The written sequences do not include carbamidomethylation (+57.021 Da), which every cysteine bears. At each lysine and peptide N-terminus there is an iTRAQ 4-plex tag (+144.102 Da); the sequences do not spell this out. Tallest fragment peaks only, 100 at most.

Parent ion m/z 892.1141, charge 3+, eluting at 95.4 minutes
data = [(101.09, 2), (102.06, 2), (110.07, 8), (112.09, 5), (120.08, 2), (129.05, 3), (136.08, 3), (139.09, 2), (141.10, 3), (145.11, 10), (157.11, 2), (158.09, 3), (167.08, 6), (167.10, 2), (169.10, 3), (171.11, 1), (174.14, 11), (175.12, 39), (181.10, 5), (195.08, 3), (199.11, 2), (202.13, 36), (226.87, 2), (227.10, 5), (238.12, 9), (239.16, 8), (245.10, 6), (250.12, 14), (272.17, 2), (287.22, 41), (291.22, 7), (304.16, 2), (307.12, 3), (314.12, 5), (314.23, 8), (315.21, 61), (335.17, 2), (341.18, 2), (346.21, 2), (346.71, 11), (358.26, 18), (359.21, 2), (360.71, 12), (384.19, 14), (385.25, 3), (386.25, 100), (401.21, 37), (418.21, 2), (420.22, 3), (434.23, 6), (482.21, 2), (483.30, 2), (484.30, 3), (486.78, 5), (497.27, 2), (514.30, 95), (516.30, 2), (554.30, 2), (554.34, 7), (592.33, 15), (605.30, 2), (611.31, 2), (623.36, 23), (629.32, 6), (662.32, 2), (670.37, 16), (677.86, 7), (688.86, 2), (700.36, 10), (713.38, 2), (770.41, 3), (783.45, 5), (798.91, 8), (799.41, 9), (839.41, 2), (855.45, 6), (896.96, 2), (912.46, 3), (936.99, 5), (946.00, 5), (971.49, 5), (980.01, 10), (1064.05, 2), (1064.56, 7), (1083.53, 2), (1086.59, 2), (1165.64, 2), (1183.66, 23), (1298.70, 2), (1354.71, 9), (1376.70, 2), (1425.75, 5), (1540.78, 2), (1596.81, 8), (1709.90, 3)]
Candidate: GIAPAS[+79.9663]PM[+15.9949]LGNAGNPNKADIPER (prob. 99%)
Modifications: phosphorylation on S6 and oxidation on M8 | Mass error: +0.6 ppm | Bond coverage: 19 of 22 | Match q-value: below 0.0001 | Protein: MAP/microtubule affinity-regulating kinase 3 (Mark3, Q03141) | Location: 464-486 | Precursor neutral mass: 2673.320 Da | Order not shown by the fragments: S6-M8, G13-N14
Peak labels: 175.12 [y1]; 304.16 [y2]; 401.21 [y3]; 514.30 [y4]; 629.32 [y5]; 700.36 [y6]; 486.78 [y7++]; 1086.59 [y8]; 1183.66 [y9]; 592.33 [y9++]; 1354.71 [y11]; 677.86 [y11++]; 1425.75 [y12]; 713.38 [y12++]; 770.41 [y13++]; 1596.81 [y14]; 798.91 [y14++]; 1709.90 [y15]; 855.45 [y15++]; 202.13 [b1]; 315.21 [b2]; 386.25 [b3]; 483.30 [b4]; 554.34 [b5]; 157.11 [y1-H2O]; 158.09 [y1-NH3]; 384.19 [y3-NH3]; 497.27 [y4-NH3]; 611.31 [y5-H2O]; 1165.64 [y9-H2O]; 623.36 [b6-H3PO4]; 174.14 [a1]; 287.22 [a2]; 358.26 [a3]; 141.10 [AP-CO internal]; 169.10 [AP internal]; 171.11 [LG internal]; 199.11 [PE-CO internal]; 227.10 [PE internal]; 245.10 [PM[+15.9949] internal]; 484.30 [PNK internal]; 670.37 [PNKAD internal]; 783.45 [PNKADI internal]; 102.06 [Imm-E]; 112.09 [Imm-R-NH3]; 145.11 [whole tag]; 799.41 [y14++ iso1]

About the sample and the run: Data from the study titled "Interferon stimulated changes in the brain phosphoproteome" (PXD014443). The sample under study is from Mus musculus. Experimental condition: material: primary astrocytes; extract: singly phosphorylated peptides; fraction: 2. Digestion enzyme: trypsin. Instrument for these spectra: Q Exactive.